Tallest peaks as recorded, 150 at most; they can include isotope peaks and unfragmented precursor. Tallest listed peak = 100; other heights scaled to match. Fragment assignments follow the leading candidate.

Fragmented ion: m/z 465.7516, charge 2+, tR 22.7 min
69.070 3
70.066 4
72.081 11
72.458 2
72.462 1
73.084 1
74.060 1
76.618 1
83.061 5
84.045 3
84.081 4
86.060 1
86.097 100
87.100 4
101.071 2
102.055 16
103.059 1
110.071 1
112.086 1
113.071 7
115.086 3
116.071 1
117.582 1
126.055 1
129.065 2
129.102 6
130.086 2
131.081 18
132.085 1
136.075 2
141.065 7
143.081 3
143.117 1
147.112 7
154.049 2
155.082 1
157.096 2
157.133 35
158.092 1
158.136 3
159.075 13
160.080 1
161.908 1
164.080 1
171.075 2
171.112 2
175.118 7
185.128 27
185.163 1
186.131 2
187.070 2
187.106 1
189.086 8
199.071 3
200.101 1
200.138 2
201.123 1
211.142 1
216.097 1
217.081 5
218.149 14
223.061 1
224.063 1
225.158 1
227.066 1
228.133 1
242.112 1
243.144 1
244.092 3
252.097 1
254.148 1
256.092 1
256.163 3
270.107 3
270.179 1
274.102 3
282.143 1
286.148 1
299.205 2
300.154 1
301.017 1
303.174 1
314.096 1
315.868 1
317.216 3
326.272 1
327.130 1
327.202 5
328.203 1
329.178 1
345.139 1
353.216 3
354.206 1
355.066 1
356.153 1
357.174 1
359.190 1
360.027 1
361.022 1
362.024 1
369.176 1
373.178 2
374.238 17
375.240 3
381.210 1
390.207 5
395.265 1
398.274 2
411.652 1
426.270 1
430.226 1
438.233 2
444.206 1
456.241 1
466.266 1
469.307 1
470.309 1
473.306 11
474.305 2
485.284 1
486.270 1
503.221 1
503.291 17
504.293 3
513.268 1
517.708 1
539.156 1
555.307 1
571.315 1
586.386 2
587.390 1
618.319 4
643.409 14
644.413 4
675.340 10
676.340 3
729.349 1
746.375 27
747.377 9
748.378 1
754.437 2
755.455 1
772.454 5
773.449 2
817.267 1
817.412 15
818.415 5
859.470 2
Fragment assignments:
86.10 → imm. L/I
157.13 → a2
185.13 → b2
746.38 → y7
503.29 → y4
817.41 → y8
675.34 → y6
747.38 → y7 13C
175.12 → y1
818.42 → y8 13C
390.21 → y3
87.10 → imm. L/I 13C
618.32 → y5
504.29 → y4 13C
143.08 → int AA
84.05 → imm. Q-NH3
256.16 → b3
676.34 → y6 13C
244.09 → int AGD
158.14 → a2 13C
115.09 → int AA-CO
186.13 → b2 13C
129.07 → int AG
373.18 → y3-NH3
101.07 → imm. Q
329.18 → int LSQ
201.12 → int LS
485.28 → y4-H2O
286.15 → y2-NH3
729.35 → y7-NH3
112.09 → imm. R-NH3
158.09 → y1-NH3
303.17 → y2
200.10 → int AAG
748.38 → y7 13C2
444.21 → int DLSQ
486.27 → y4-NH3
357.17 → int AGDL
216.10 → int SQ
243.14 → y4-H2O++
Proposed peptides:
1) IAAGDLSQR, probability 0.99
Chemical formula: C38H67N13O14
Monoisotopic mass: 929.4930 Da
Error: -4.7 ppm
Bond coverage: 8 of 8
Taxon: Nitrospira moscoviensis
Measured neutral mass: 929.489 Da
Order not fixed by the main ion series: none
Likely also present: ASEGLVGVAK [z=2] - y1 147.11, b2 159.08, y2 218.15, y3 317.22, b4 345.14, y4 374.24, y5 473.31, y6 586.39, y7 643.41, y8 772.45

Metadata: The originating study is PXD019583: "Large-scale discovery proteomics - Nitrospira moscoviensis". This one is from Nitrospira moscoviensis. The digestion used trypsin. These spectra were measured on Q Exactive.